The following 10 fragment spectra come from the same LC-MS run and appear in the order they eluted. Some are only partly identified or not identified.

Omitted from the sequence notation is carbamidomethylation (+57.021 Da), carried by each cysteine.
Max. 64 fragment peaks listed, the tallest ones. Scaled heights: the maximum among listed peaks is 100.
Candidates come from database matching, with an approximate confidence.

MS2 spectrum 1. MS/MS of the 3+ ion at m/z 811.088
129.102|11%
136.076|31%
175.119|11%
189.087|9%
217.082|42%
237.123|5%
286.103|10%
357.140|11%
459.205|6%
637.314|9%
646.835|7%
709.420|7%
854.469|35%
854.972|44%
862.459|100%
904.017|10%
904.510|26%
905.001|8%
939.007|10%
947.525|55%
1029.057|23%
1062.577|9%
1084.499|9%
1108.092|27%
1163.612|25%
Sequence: SESAYSVYQQHLANRPVNVLR (good, 90%)
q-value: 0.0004
Order not shown by the fragments: S1-E2, S3-A4, Y8-L20
Fragment matches: {"947.525": "y16^2", "854.972": "y14^2 M+1", "217.082": "b2", "854.469": "y14^2", "136.076": "imm(Y)", "1108.092": "y19^2", "1163.612": "y20-H2O^2", "1029.057": "y17^2", "175.119": "y1", "357.140": "b4-H2O", "939.007": "y16-NH3^2", "904.017": "y15^2", "286.103": "b3-H2O", "189.087": "a2"}

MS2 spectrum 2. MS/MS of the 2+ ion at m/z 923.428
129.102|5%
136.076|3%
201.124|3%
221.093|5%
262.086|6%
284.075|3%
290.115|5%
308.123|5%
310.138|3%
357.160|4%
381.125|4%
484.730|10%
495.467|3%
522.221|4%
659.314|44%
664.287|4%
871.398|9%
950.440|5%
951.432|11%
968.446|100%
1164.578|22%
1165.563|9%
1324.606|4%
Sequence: GYSITCPVPPDPDWNK (good, 90%)
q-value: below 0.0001
Order not shown by the fragments: G1-Y2, I4-T5, P7-V8, P10-D11, P12-K16
Fragment matches: {"968.446": "y8", "659.314": "y5", "1164.578": "y10", "951.432": "y8-NH3", "484.730": "y8^2", "871.398": "y7", "262.086": "internal-TC", "308.123": "b3", "290.115": "b3-H2O", "129.102": "y1-H2O", "221.093": "b2", "950.440": "y8-H2O", "1324.606": "y11", "357.160": "internal-CPV", "522.221": "internal-PPDPD", "664.287": "b6-H2O", "136.076": "imm(Y)", "201.124": "internal-SI"}

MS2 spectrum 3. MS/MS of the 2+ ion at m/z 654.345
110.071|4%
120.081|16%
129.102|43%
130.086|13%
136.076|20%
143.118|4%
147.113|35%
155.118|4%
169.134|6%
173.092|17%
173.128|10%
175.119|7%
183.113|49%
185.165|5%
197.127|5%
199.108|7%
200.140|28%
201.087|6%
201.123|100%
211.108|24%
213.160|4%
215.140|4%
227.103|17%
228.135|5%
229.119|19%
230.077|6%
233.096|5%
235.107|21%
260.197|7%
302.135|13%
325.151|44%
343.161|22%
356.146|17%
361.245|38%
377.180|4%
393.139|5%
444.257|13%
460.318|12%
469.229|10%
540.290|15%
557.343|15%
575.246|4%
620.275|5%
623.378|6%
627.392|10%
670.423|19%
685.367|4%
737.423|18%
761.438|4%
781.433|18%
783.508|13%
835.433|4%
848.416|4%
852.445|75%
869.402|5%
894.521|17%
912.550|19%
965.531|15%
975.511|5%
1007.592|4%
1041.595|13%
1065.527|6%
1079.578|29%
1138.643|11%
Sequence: EVNIDNYVTLK (firm, 99%)
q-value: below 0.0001
Order not shown by the fragments: E1-V2
Fragment matches: {"201.123": "a2", "852.445": "y7", "325.151": "b3-H2O", "129.102": "y1-H2O", "361.245": "y3", "147.113": "y1", "1079.578": "y9", "200.140": "internal-NI-CO", "211.108": "b2-H2O", "343.161": "b3", "136.076": "imm(Y)", "229.119": "b2", "737.423": "y6", "965.531": "y8", "540.290": "y9^2", "130.086": "y1-NH3", "460.318": "y4", "260.197": "y2", "230.077": "internal-DN", "623.378": "y5", "228.135": "internal-NI", "393.139": "internal-DNY", "197.127": "internal-TL-H2O", "377.180": "internal-NYV", "215.140": "internal-TL"}

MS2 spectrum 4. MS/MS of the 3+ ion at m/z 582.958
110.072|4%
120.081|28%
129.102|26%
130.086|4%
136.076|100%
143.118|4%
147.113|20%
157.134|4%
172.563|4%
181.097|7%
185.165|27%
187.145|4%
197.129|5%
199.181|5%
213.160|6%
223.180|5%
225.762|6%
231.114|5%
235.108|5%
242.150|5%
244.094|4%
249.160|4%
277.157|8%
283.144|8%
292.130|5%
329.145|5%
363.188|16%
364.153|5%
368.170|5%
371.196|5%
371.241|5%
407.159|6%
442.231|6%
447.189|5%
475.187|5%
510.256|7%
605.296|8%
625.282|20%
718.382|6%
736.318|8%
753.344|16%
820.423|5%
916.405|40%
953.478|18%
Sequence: IQEAYLIYQDFSEK (firm, 99%)
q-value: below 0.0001
Order not shown by the fragments: I1-Q2, S12-E13
Fragment matches: {"136.076": "imm(Y)", "916.405": "y7", "120.081": "imm(F)", "129.102": "y1-H2O", "625.282": "y5", "147.113": "y1", "363.188": "y3", "753.344": "y6", "736.318": "y6-NH3", "605.296": "b5", "277.157": "internal-YL", "510.256": "y4", "407.159": "internal-YQD", "718.382": "b6", "442.231": "b4", "292.130": "internal-YQ", "329.145": "internal-QEA", "235.108": "internal-AY", "364.153": "internal-EAY", "368.170": "y6-H2O^2", "242.150": "b2", "371.196": "b3", "244.094": "internal-QD", "249.160": "internal-YL-CO", "130.086": "y1-NH3"}

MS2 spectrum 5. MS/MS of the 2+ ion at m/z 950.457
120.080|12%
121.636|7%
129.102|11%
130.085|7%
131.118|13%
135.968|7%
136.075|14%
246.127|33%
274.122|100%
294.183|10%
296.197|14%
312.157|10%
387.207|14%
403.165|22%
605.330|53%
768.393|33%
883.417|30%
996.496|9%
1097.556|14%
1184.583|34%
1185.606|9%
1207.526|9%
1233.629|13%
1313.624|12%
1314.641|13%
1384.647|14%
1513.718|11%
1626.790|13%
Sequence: ICIEAESTIDYPDVFK (firm, 99%)
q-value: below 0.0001
Order not shown by the fragments: I1-C2, P12-V14, F15-K16
Fragment matches: {"274.122": "b2", "605.330": "y5", "1184.583": "y10", "246.127": "a2", "768.393": "y6", "883.417": "y7", "403.165": "internal-CIE", "1097.556": "y9", "387.207": "b3", "1384.647": "y12", "136.075": "imm(Y)", "1626.790": "y14", "120.080": "imm(F)", "1313.624": "y11", "129.102": "y1-H2O", "1513.718": "y13", "312.157": "internal-PDV", "294.183": "y2", "996.496": "y8", "130.085": "y1-NH3"}

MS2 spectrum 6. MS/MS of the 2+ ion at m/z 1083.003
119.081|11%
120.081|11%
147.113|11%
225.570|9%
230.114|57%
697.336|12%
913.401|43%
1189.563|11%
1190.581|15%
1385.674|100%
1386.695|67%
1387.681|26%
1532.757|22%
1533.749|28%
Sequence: TQMGSGAFPVYISENTGFMK (good, 90%)
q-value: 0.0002
Order not shown by the fragments: T1-Q2, M3-A7, P9-V10, Y11-I12, S13-E14, N15-M19
Fragment matches: {"1385.674": "y12", "230.114": "b2", "913.401": "y8", "1533.749": "y13 M+1", "1532.757": "y13", "697.336": "y6", "147.113": "y1", "120.081": "imm(F)", "1189.563": "y10"}

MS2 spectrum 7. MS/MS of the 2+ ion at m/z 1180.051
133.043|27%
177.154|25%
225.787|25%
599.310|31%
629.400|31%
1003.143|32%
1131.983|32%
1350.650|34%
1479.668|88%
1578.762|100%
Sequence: MFCGTALVEFSNEEDAVNVVK (tentative, 60%)
Fragment matches: {"1578.762": "y14", "1479.668": "y13", "1350.650": "y12", "629.400": "y6", "133.043": "imm(C(cam))"}

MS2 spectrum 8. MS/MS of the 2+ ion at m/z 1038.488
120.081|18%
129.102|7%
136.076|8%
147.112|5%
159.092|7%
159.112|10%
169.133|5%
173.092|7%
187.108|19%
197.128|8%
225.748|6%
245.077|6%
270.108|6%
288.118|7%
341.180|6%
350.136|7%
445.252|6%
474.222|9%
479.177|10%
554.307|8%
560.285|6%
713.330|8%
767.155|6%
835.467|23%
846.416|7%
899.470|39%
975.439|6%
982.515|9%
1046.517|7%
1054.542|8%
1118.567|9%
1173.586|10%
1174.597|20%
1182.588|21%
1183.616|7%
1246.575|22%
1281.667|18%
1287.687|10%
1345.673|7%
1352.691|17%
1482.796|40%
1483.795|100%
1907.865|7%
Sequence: SVATDWAVEAM[Oxidation]PTFM[Oxidation]FIK (good, 90%)
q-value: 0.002
Order not shown by the fragments: S1-V2, A3-D5, W6-A7, E9-A10, P12-F14, M15-I17
Fragment matches: {"899.470": "y7", "835.467": "y7-CH4SO", "1246.575": "y10", "1182.588": "y10-CH4SO", "187.108": "b2", "120.081": "imm(F)", "1352.691": "y12-CH4SO", "159.112": "a2", "982.515": "y8-CH4SO", "474.222": "b5", "713.330": "b7-H2O", "554.307": "y4", "129.102": "y1-H2O", "159.092": "imm(W)", "1046.517": "y8", "1345.673": "y11", "288.118": "internal-ATD", "270.108": "internal-ATD-H2O", "341.180": "b4-H2O", "147.112": "y1"}
Probably co-isolated: FSDEIPVISLQGIDDVNGR, 2+, precursor 1037.53. Ions: b3 350.136, y4 445.252, b4 479.177, y11 1173.586, y14 1482.796

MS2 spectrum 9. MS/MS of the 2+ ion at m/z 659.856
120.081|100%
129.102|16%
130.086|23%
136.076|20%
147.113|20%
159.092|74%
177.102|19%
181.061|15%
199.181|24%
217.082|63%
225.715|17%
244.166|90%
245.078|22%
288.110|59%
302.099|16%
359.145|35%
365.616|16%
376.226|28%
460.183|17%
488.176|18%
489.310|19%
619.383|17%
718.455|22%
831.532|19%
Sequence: DEGWLVLYVPK (firm, 99%)
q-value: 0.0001
Order not shown by the fragments: D1-E2, L7-V9
Fragment matches: {"244.166": "y2", "159.092": "imm(W)", "217.082": "a2", "376.226": "internal-VLY", "130.086": "y1-NH3", "245.078": "b2", "718.455": "y6", "147.113": "y1", "136.076": "imm(Y)", "489.310": "internal-LVLY", "831.532": "y7", "488.176": "b4", "460.183": "a4", "619.383": "y5", "302.099": "b3", "129.102": "y1-H2O"}

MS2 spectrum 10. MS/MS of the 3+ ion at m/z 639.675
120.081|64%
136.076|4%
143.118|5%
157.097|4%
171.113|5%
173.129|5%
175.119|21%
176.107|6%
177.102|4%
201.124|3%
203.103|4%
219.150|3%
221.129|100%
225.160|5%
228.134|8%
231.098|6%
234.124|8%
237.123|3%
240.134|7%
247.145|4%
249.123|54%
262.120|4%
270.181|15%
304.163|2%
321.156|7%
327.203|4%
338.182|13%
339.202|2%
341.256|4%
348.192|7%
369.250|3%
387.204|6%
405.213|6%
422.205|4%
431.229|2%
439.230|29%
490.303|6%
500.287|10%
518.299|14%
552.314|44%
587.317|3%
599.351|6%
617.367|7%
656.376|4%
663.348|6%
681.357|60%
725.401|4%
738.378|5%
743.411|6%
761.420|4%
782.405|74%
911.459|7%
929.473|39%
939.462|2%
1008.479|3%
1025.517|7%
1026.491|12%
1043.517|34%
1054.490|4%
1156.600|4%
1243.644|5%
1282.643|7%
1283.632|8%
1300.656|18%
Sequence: TFVGLVGSLNFTELTYR (firm, 99%)
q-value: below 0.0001
Order not shown by the fragments: T1-F2, G7-S8
Fragment matches: {"221.129": "a2", "782.405": "y6", "120.081": "imm(F)", "681.357": "y5", "249.123": "b2", "552.314": "y4", "929.473": "y7", "1043.517": "y8", "439.230": "y3", "175.119": "y1", "1300.656": "y11", "270.181": "internal-VGL", "518.299": "b5", "338.182": "y2", "1026.491": "y8-NH3", "500.287": "b5-H2O", "234.124": "internal-NF-CO", "228.134": "internal-LN", "1283.632": "y11-NH3", "1282.643": "y11-H2O", "348.192": "b3", "617.367": "b6", "321.156": "y2-NH3", "911.459": "y7-H2O", "387.204": "b4-H2O", "405.213": "b4", "599.351": "b6-H2O", "663.348": "y5-H2O", "743.411": "b8-H2O", "490.303": "a5", "231.098": "internal-TE", "173.129": "internal-SL-CO", "143.118": "internal-GL-CO", "171.113": "internal-GL", "157.097": "internal-VG", "656.376": "b7-H2O", "1156.600": "y9", "327.203": "internal-GLVG", "422.205": "y3-NH3", "136.076": "imm(Y)", "262.120": "internal-NF", "761.420": "b8", "247.145": "internal-FV", "203.103": "internal-TE-CO", "369.250": "internal-VGLV", "219.150": "internal-FV-CO", "201.124": "internal-SL", "304.163": "internal-FVG"}

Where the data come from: Sample: Solanum lycopersicum. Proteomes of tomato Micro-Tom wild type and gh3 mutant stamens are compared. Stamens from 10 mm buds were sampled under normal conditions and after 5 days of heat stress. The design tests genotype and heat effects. Conditions of this sample: strain: Micro-Tom; material: stamens from 10 mm floral buds. The digestion used trypsin. The experiment used Q Exactive as its mass spectrometer.